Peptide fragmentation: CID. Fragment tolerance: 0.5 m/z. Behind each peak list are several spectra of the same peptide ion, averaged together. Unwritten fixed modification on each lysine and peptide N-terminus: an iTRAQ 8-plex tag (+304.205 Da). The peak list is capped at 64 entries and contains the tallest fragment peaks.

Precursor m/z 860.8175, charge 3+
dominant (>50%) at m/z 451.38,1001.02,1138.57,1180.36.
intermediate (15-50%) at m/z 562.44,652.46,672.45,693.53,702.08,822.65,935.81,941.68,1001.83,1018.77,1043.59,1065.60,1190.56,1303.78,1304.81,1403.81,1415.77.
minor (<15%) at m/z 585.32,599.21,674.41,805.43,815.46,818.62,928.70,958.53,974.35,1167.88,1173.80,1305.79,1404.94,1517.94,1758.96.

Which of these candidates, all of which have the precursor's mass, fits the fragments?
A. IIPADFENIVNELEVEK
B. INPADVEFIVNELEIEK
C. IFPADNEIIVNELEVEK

B; INPADVEFIVNELEIEK.

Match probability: 0.99
Peak annotations: 451.38 -> y1, 562.44 -> y2-H2O, 652.46 -> b9^2, 672.45 -> a4, 693.53 -> y3, 702.08 -> b10^2, 805.43 -> y4-NH3, 815.46 -> b5, 822.65 -> y4, 935.81 -> y5 or b14-H2O^2, 1001.02 -> b15^2, 1043.59 -> b7, 1065.60 -> b16^2, 1173.80 -> b8-NH3, 1190.56 -> b8, 1303.78 -> b9, 1304.81 -> b9+i, 1758.96 -> b13